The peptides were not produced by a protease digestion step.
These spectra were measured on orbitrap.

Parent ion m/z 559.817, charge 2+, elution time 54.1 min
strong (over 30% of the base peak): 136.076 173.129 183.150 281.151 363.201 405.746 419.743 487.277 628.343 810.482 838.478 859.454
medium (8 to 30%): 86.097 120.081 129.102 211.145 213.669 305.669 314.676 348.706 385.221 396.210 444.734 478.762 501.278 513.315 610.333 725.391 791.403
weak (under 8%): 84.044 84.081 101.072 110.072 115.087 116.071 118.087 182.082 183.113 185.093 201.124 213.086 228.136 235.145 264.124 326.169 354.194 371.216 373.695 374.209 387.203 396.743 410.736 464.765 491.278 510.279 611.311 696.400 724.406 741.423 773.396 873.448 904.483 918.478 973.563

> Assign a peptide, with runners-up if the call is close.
{"RLDKDPIYV": 0.99}

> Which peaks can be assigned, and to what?
118.087 [y1] | 281.151 [y2] | 385.221 [b3] | 513.315 [b4] | 628.343 [b5] | 314.676 [b5++] | 725.391 [b6] | 363.201 [b6++] | 838.478 [b7] | 419.743 [b7++] | 501.278 [b8++] | 610.333 [b5-H2O] | 611.311 [b5-NH3] | 305.669 [b5-H2O++] | 354.194 [b6-H2O++] | 410.736 [b7-H2O++] | 810.482 [a7] | 183.150 [int. PI-CO] | 185.093 [int. DP-CO] | 211.145 [int. PI] | 213.086 [int. DP] | 374.209 [int. PIY] | 84.081 [imm. K-NH3] | 86.097 [imm. L/I] | 136.076 [imm. Y]

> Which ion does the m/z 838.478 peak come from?
mz=838.478; ion=b7; description=the first 7 residues (RLDKDPI), charge 1+

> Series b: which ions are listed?
b3, b4, b5, b6, b7 and b8.

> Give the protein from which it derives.
Laminin subunit alpha-1 (LAMA1, P25391), residues 2428 to 2436.

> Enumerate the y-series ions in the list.
y1 and y2.